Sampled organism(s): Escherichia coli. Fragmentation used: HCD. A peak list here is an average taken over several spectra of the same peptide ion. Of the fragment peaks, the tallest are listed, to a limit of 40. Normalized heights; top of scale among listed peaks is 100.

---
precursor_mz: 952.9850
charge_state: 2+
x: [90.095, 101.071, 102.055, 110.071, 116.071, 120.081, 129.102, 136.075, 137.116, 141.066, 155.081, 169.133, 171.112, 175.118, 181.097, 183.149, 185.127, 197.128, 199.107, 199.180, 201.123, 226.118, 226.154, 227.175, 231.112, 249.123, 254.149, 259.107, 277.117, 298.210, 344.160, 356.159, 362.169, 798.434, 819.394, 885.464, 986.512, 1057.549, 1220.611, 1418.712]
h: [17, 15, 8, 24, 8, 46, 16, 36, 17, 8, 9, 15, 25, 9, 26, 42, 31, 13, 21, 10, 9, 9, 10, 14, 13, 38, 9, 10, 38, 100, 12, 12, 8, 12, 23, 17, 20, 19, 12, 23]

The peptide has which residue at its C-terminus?
Arginine (R)

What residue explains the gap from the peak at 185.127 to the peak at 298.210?
A gap of 113.083 fits leucine or isoleucine (L/I), residue mass 113.084.

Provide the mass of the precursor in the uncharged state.
1903.955 Da, from (m/z − 1.00728) × 2.

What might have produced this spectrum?
EFPLPTYATSGSAGLDLR(+10) (almost certain, 99%)

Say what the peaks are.
mz,ion
102.055,a1
120.081,F immonium
136.075,Y immonium
171.112,internal-GL
181.097,internal-PT-H2O
185.127,y1
199.107,internal-PT
249.123,a2
259.107,b2-H2O
277.117,b2
298.210,y2
344.160,internal-PTY-H2O
356.159,b3-H2O
362.169,internal-PTY
798.434,y8
885.464,y9
986.512,y10
1057.549,y11
1220.611,y12
1418.712,y14

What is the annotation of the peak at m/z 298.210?
m/z 298.210 represents y2, namely the last 2 residues (LR), charge 1+.

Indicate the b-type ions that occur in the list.
b2.

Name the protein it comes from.
Deoxyuridine 5'-triphosphate nucleotidohydrolase (dut, P06968), residues 17 to 34.